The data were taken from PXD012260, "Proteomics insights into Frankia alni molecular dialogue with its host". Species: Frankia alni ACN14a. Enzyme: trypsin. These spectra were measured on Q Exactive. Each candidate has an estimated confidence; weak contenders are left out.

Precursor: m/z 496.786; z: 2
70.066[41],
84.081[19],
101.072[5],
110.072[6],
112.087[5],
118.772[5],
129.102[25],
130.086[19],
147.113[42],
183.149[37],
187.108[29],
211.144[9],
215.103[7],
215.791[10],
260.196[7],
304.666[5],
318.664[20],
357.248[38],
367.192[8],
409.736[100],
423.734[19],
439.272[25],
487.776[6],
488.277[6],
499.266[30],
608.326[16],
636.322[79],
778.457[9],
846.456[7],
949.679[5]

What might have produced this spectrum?
DVQRHPIK, probability 0.98

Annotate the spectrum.
y1: 147.113
y2: 260.196
y3: 357.248
y6: 778.457
y7++: 439.272
b2: 215.103
b4: 499.266
b5: 636.322
b5++: 318.664
b6++: 367.192
b7: 846.456
b7++: 423.734
y1-H2O: 129.102
y1-NH3: 130.086
a2: 187.108
a5: 608.326
precursor-H2O++: 487.776
precursor-NH3++: 488.277
internal PI-CO: 183.149
internal PI: 211.144
immonium P: 70.066
immonium K-NH3: 84.081
immonium Q: 101.072
immonium H: 110.072
immonium R-NH3: 112.087

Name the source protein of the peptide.
Large ribosomal subunit protein bL25 (rplY, Q0RCD5), residues 90 to 97.

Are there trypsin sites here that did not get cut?
1, namely after R4.

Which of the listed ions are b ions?
b2, b4, b5, b6 and b7.

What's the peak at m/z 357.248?
The ion y3 gives the peak at m/z 357.248; it corresponds to the last 3 residues (PIK), charge 1+.